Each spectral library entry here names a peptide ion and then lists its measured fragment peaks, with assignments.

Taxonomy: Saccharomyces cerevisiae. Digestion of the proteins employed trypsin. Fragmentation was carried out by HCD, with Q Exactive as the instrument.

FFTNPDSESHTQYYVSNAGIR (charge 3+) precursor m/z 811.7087
(171.11,28) <internal GI>;(171.15,9);(175.12,5) <y1>;(198.09,5) <internal TN-H2O>;(199.14,8);(216.10,7) <internal TN>;(225.16,6);(264.05,10);(267.15,100) <a2>;(270.18,84)
(295.14,44) <b2>;(341.25,9);(345.22,5) <y3>;(363.12,10);(369.25,65);(378.18,9) <b3-H2O>;(396.19,20) <b3>;(416.26,6) <y4>;(487.32,9);(530.30,6) <y5>
(532.19,5);(586.39,7);(617.33,39) <y6>;(627.33,8);(627.83,9);(653.25,7) <internal PDSESH>;(676.86,7);(716.40,24) <y7>;(740.84,10);(762.86,44)
(763.85,7);(780.47,16);(856.41,8) <y15^2>;(879.47,34) <y8>;(895.50,6);(953.43,18) <y17-H2O^2>;(962.45,76) <y17^2>;(982.53,8);(998.54,15);(1019.46,9) <y18^2>
(1042.53,27) <y9>;(1061.97,6);(1069.99,22) <y19^2>;(1097.55,18);(1154.58,75);(1161.62,14);(1170.59,20) <y10>;(1253.64,51);(1271.64,27) <y11>;(1352.72,10)
Est. probability: 0.99